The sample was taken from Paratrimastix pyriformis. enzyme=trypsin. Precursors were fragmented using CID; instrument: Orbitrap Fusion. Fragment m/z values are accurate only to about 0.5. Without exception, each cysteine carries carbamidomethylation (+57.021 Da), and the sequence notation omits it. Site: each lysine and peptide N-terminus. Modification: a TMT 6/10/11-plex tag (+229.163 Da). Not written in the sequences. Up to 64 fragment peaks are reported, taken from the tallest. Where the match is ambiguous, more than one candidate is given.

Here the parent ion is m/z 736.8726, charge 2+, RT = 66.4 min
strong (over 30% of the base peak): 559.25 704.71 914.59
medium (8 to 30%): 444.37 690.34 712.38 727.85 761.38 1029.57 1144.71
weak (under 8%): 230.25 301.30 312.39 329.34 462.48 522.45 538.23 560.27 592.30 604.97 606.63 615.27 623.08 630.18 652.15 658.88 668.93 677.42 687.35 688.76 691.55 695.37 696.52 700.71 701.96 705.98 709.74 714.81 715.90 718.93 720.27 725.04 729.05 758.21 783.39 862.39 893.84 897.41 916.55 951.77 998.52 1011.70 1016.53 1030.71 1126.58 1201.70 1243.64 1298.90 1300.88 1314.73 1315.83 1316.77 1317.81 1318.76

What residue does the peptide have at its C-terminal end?
Arginine, symbol R.

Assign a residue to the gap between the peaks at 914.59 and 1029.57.
The gap is 114.98, which matches aspartate (D), residue mass 115.03.

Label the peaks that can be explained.
  712.38 y7
  783.39 y8 +A
  914.59 y9 +M
  1029.57 y10 +D
  444.37 b2 +VD
  559.25 b3 +D
  690.34 b4 +M
  761.38 b5 +A
  1016.53 b8 +PGT
  1201.70 b10 +QG
  695.37 y7-NH3
  301.30 a1
  1144.71 b9 or y11
  727.85 p-H2O^2
  560.27 b3+i
  696.52 y7-NH3+i
  1030.71 y10+i

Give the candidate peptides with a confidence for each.
VDDMAPGTQGPR
Estimated probability: 99%

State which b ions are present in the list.
b2, b3, b4, b5, b8 and b10.

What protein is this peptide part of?
Hydrocephalus-inducing protein (PAPYR_1595, A0ABQ8UX09), residues 1144 to 1155.